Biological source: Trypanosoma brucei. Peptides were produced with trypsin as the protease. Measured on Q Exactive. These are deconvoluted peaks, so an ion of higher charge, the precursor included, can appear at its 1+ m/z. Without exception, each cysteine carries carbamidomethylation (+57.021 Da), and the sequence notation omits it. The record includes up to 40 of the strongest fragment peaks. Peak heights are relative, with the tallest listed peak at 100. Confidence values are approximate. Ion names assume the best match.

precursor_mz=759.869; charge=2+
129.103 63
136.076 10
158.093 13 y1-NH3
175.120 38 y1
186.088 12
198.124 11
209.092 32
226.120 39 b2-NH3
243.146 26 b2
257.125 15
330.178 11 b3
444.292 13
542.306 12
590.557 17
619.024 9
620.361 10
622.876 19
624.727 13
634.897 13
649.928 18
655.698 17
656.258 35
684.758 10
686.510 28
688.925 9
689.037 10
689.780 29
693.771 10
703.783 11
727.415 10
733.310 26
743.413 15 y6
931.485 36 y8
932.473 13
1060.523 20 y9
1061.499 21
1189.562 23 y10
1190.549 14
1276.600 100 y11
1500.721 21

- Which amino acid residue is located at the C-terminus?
  Arginine, symbol R.

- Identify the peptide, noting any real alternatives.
  1. NKSEEGMNINVQR	0.99

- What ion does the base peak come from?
  m/z 1276.600 = y11; the last 11 residues (SEEGMNINVQR), charge 1+.

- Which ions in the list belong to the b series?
  b2 and b3.

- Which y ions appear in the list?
  y1, y6, y8, y9, y10 and y11.

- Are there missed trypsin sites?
  The peptide has 1, after K2.